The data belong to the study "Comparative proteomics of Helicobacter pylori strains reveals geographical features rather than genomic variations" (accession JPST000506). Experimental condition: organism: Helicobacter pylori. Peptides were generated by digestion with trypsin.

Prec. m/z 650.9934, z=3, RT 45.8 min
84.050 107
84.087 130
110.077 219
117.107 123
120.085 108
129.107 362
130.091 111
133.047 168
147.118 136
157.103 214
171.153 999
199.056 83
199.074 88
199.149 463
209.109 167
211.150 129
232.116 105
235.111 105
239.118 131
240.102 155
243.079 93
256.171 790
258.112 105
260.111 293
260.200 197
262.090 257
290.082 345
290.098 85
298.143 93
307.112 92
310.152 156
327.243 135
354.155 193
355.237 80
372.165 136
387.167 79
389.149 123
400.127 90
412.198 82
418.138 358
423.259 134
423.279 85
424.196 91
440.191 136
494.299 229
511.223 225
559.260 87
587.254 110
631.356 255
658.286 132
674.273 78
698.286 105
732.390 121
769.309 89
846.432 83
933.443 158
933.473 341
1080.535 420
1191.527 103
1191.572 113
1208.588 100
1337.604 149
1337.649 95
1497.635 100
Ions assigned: {"y1 +K": 147.118, "y2 +L": 260.200, "y3 +Y": 423.259, "y4 +A": 494.299, "y5 +H": 631.356, "y6 +T": 732.390, "y7 +N": 846.432, "y8 +S": 933.473, "y9 +F": 1080.535, "y10 +Q": 1208.588, "y11 +E": 1337.649, "y12 +C[+57.0215]": 1497.635, "b2 +VV": 199.149, "b3 +G": 256.171, "b4 +V": 355.237, "y1-NH3": 130.091, "y10-NH3": 1191.572, "a2": 171.153, "a4": 327.243, "internal VC[+57.0215]-CO": 232.116, "internal FS": 235.111, "internal TH": 239.118, "internal EQ-H2O": 240.102, "internal EQ": 258.112, "internal VC[+57.0215]": 260.111, "internal C[+57.0215]E-CO": 262.090, "internal C[+57.0215]E": 290.082, "internal THA": 310.152, "internal HAY": 372.165, "internal VC[+57.0215]E": 389.149, "internal C[+57.0215]EQ-H2O": 400.127, "internal C[+57.0215]EQ": 418.138, "internal NTHA": 424.196, "internal SNTH": 440.191}
Candidates, best first:
  VVGVVC[+57.0215]EQFSNTHAYLK	almost certain, 99%
Elemental formula: C87H135N23O26S | Monoisotopic mass: 1949.9669 Da | Explained intensity: 66% | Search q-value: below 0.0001 | Observed mass: 1949.958 Da